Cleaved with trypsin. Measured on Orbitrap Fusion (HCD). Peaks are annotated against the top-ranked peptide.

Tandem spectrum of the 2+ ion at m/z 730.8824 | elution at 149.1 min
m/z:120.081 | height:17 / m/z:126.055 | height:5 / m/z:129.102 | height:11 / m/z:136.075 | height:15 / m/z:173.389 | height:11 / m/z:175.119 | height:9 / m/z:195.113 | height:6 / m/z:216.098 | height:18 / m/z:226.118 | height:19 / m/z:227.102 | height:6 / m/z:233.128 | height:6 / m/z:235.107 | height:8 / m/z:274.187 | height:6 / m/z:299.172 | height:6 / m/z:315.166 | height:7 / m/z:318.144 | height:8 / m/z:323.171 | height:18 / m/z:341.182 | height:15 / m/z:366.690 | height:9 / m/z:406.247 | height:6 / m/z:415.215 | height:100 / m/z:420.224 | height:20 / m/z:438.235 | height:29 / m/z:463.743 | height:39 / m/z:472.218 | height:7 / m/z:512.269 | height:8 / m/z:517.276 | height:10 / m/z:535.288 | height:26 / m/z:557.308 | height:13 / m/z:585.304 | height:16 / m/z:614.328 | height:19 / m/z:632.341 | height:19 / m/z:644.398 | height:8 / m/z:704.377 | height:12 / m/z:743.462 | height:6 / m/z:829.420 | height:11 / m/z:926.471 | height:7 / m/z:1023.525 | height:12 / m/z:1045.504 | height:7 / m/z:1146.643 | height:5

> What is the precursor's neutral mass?
With 1.00728 as the proton mass, (m/z − 1.00728) × 2 = 1459.750 Da.

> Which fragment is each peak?
120.08 -> imm F, 136.08 -> imm Y, 226.12 -> y2-H2O, 227.10 -> y2-NH3, 233.13 -> a2, 318.14 -> b3, 323.17 -> y3-H2O, 341.18 -> y3, 420.22 -> y4-H2O, 438.24 -> y4, 472.22 -> b5, 517.28 -> internal PPPPQ, 535.29 -> y5, 557.31 -> a6, 585.30 -> b6, 614.33 -> internal PPPPPQ, 632.34 -> y6, 829.42 -> b8, 926.47 -> b9, 1023.53 -> b10

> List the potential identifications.
PYGPGIFPPPPPQP
Est. probability: 99%

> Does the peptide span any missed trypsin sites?
No missed sites.

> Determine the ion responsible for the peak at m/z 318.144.
m/z 318.144, ion b3, the first 3 residues (PYG), charge 1+.

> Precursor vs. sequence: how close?
The computed m/z is 730.8823; the error is therefore +0.2 ppm.